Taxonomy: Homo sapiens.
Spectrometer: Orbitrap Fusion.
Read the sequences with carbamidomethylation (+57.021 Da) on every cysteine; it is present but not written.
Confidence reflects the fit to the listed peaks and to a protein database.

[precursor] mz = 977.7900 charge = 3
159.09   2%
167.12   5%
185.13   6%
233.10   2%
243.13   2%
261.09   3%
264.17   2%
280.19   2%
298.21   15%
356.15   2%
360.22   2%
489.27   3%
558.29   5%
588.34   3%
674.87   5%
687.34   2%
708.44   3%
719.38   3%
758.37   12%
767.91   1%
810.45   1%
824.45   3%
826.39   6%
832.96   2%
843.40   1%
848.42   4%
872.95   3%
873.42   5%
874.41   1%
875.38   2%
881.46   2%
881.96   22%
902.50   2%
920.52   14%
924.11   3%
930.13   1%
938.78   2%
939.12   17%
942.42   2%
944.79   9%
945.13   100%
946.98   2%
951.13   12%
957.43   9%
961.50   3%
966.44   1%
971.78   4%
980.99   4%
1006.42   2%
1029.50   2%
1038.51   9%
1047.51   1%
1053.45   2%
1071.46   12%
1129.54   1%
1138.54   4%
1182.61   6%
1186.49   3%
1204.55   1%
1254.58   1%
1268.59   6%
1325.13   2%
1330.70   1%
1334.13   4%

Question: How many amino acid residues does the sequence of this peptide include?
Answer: 23 residues.

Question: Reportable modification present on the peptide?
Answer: Yes, this peptide carries a heavy SILAC label on R1, a heavy SILAC label on R11, phosphorylation on S16 and a heavy SILAC label on R23.

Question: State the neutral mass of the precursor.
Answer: Mass (neutral) 2930.348 Da, computed as (m/z − 1.00728) × 3.

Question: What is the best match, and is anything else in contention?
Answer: R[+10.0083]PLFLAPDFDR[+10.0083]WLDES[+79.9663]DAEMELR[+10.0083]
Probability correct: 0.99
Competing matches: nothing close

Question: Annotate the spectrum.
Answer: 159.09 [imm. W], 167.12 [y1-18], 185.13 [y1], 233.10 [internal EM-28], 243.13 [internal EL], 261.09 [internal EM], 264.17 [b2], 298.21 [y2], 360.22 [b3-17], 558.29 [y4], 674.87 [b11^2], 687.34 [y5], 708.44 [b6], 758.37 [y6], 767.91 [b12^2], 824.45 [b13^2], 826.39 [y13-98^2], 872.95 [b14-18^2], 875.38 [y13^2], 881.96 [b14^2], 920.52 [b8], 942.42 [y8-98], 945.13 [parent-98^3], 957.43 [y15-98^2], 971.78 [parent-18^3], 980.99 [b16-98^2], 1006.42 [y15^2], 1038.51 [b17-98^2], 1071.46 [y9-98], 1138.54 [b19-98^2], 1182.61 [b10], 1186.49 [y10-98], 1268.59 [b21-98^2], 1325.13 [b22-98^2], 1334.13 [y22-98^2]

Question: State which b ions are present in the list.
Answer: b2, b6, b8, b10, b11, b12, b13 and b14.

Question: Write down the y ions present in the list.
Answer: y1, y2, y4, y5, y6, y13 and y15.

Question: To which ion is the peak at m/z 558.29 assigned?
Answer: The ion observed at m/z 558.29 is y4. It represents the last 4 residues (MELR), charge 1+.

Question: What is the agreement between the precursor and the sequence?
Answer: Error in ppm: +1.0 (calculated m/z 977.7890).